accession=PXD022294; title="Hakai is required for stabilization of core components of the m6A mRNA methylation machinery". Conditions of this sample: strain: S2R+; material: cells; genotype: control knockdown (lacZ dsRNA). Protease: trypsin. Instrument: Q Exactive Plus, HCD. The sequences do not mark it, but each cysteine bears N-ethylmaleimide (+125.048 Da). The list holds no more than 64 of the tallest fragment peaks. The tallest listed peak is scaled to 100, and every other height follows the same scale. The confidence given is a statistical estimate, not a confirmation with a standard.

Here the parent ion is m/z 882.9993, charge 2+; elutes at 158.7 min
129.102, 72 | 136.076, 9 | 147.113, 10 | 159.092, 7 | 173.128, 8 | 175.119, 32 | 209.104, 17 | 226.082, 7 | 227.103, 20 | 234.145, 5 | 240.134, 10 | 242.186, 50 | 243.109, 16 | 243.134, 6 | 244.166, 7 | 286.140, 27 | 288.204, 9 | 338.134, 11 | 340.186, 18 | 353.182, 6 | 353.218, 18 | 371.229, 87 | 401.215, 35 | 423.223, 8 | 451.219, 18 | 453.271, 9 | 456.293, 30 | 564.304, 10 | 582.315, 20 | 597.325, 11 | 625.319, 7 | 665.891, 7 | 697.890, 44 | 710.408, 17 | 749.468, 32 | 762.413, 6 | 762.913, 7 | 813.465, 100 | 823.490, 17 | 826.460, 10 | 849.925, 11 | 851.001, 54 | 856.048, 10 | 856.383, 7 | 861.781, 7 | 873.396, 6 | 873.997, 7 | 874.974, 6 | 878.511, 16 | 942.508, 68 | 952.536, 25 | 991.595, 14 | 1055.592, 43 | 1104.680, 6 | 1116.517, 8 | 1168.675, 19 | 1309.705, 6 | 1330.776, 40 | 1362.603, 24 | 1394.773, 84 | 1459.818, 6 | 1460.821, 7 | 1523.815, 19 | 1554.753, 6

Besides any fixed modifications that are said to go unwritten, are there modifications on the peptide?
Yes. What should be reported: oxidation on M11.

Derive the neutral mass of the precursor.
The neutral mass is 1763.984 Da, from (m/z − 1.00728) × 2.

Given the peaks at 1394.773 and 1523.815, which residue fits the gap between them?
The peaks are 129.042 apart, matching glutamate (E) with residue mass 129.043.

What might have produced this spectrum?
LKEPELLEPLM(ox)PAIR
Confidence in the match: firm

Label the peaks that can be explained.
175.119: y1 | 227.103: int EP | 242.186: b2 | 243.134: int EL | 288.204: y2 | 340.186: int PEL | 353.218: b3-18 | 371.229: b3 | 453.271: int PELL | 456.293: y4 | 582.315: int PELLE | 597.325: b5 | 665.891: y12-64^2 | 697.890: y12^2 | 710.408: b6 | 749.468: y7-64 | 762.413: y13^2 | 762.913: y13^2 iso1 | 813.465: y7 | 823.490: b7 | 826.460: y14^2 | 851.001: prec-64^2 | 873.997: prec-18^2 | 878.511: y8-64 | 942.508: y8 | 952.536: b8 | 991.595: y9-64 | 1055.592: y9 | 1104.680: y10-64 | 1168.675: y10 | 1309.705: b11 | 1330.776: y12-64 | 1394.773: y12 | 1459.818: y13-64 | 1460.821: y13-64 iso1 | 1523.815: y13

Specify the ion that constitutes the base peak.
m/z 813.465 corresponds to y7, i.e. the last 7 residues (PLMPAIR), charge 1+.

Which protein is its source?
Coatomer subunit beta (betaCOP, P45437), residues 125 to 139.